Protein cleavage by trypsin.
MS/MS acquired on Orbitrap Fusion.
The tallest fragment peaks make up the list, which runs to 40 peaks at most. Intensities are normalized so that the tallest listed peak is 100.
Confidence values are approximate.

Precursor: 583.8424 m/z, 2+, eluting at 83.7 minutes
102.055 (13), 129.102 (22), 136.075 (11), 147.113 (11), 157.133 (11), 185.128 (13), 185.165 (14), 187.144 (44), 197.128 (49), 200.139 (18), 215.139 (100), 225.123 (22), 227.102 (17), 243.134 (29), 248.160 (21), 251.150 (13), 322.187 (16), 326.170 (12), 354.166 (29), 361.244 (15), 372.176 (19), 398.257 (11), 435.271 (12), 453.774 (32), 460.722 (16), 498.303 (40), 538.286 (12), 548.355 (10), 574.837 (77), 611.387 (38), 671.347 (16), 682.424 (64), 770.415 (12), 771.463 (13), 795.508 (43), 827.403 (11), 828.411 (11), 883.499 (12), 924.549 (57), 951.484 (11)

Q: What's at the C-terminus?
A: K, that is, lysine.

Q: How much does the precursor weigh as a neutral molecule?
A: Subtract 1.00728 from the m/z and multiply the result by 2: 1165.670 Da.

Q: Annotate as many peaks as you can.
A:
ion	m/z
y1 +K	147.113
y2 +T	248.160
y3 +L	361.244
y4 +H	498.303
y5 +L	611.387
y6 +A	682.424
y7 +L	795.508
y7++	398.257
y8 +E	924.549
b2 +EL	243.134
b3 +E	372.176
y1-H2O	129.102
y8-H2O++	453.774
b2-H2O	225.123
b3-H2O	354.166
b5-H2O	538.286
a1	102.055
a2	215.139
precursor-H2O++	574.837
internal LA-CO	157.133
internal LA	185.128
internal LH	251.150
internal ALH	322.187
internal LALH	435.271

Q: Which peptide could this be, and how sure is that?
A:
* ELELALHLTK (0.99)